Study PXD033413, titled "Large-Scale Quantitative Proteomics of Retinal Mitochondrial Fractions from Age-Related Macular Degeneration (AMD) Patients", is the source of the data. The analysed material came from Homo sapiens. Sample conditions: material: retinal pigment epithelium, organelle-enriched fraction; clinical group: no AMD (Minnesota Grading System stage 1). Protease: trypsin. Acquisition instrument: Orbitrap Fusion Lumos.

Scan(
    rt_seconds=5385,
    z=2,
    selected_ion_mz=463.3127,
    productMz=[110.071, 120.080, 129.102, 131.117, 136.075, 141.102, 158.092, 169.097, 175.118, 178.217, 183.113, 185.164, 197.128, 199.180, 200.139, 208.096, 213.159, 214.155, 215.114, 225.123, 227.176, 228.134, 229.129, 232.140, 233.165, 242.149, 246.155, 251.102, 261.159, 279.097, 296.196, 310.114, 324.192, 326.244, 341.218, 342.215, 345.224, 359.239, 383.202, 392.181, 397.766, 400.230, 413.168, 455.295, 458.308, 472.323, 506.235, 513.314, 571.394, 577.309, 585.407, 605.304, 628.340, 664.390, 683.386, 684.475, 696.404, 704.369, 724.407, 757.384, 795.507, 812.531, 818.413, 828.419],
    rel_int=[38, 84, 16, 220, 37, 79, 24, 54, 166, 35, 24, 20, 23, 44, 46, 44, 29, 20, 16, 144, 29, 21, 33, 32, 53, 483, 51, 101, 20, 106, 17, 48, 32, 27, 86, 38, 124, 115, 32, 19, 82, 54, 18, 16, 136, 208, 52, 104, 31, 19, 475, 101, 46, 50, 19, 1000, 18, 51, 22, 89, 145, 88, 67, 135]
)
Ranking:
1) LQVLLLAR (99%)
PTMs: none | Formula: C43H80N12O10 | Monoisotopic mass: 924.6120 Da | Error: -1.3 ppm | Share of listed intensity explained: 59% | Cleavages seen: 7 of 7 | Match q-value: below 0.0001 | Taxon: Homo sapiens
Peak annotations: 175.118 (y1); 246.155 (y2); 359.239 (y3); 472.323 (y4); 585.407 (y5); 684.475 (y6); 812.531 (y7); 242.149 (b2); 341.218 (b3); 158.092 (y1-NH3); 229.129 (y2-NH3); 342.215 (y3-NH3); 455.295 (y4-NH3); 795.507 (y7-NH3); 225.123 (b2-NH3); 324.192 (b3-NH3); 214.155 (a2); 185.164 (int(VL-CO)); 199.180 (int(LL-CO)); 200.139 (int(QV-CO)); 213.159 (int(VL)); 227.176 (int(LL)); 228.134 (int(QV)); 326.244 (int(VLL))
Apparently also in the isolation window: DGHPVVVNILIGR, 3+, precursor 463.60. Ions: 232.140 (y2); 310.114 (b3); 345.224 (y3); 458.308 (y4); 506.235 (b5); 571.394 (y5); 605.304 (b6); 704.369 (b7); 818.413 (b8)